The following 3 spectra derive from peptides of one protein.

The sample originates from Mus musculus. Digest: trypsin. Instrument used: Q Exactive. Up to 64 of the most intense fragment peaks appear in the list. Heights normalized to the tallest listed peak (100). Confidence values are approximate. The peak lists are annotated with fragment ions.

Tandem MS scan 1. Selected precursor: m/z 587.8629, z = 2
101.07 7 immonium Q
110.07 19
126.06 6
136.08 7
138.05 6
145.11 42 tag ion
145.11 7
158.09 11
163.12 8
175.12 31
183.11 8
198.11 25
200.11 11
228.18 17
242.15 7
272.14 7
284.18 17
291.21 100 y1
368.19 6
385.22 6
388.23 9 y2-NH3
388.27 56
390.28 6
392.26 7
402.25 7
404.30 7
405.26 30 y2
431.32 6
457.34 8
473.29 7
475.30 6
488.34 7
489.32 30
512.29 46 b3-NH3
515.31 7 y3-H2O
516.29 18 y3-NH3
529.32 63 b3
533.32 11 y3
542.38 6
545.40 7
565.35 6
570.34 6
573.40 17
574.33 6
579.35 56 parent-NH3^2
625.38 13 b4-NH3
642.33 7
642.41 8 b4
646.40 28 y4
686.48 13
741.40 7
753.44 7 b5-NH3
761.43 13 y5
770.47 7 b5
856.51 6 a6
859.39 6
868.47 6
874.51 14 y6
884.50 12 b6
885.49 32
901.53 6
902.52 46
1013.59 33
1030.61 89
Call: (itraq4)-RLDIQNK(itraq4)
Posterior probability: 99%

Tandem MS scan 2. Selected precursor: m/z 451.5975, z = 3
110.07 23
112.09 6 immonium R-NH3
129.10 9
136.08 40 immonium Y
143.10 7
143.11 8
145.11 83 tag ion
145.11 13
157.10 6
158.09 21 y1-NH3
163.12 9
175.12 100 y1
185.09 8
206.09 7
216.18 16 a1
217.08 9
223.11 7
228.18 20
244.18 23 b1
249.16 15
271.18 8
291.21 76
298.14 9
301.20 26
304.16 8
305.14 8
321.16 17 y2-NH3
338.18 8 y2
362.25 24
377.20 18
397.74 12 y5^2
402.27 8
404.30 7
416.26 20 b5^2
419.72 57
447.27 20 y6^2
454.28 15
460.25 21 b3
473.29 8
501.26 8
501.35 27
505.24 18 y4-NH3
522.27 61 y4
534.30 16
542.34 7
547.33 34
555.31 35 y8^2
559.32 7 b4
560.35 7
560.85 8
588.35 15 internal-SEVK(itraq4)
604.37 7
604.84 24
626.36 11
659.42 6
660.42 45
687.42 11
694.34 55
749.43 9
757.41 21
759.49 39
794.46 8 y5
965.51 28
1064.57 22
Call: (itraq4)-VSEVK(itraq4)PSYR
Posterior probability: 99%

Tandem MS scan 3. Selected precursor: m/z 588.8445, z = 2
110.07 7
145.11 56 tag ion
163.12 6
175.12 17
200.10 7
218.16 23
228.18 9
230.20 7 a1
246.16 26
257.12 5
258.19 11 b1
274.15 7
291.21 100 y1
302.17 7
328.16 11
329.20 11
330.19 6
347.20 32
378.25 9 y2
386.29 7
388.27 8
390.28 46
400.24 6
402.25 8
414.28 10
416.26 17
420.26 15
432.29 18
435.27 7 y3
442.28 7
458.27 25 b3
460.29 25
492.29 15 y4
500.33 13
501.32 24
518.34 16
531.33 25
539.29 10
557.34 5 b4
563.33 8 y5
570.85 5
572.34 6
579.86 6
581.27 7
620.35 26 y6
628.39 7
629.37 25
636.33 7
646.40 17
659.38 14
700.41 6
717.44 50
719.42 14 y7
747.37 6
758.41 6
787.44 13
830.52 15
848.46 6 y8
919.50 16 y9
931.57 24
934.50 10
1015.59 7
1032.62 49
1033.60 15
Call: (itraq4)-IAEVGAGGSK(itraq4)
Posterior probability: 99%

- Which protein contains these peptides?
  Transcriptional regulator protein Pur-beta (Purb, O35295).

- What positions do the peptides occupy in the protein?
  RLDIQNK (50-56), IAEVGAGGSK (73-82), VSEVKPSYR (259-267).

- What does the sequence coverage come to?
  8% coverage, from 26 of 324 residues.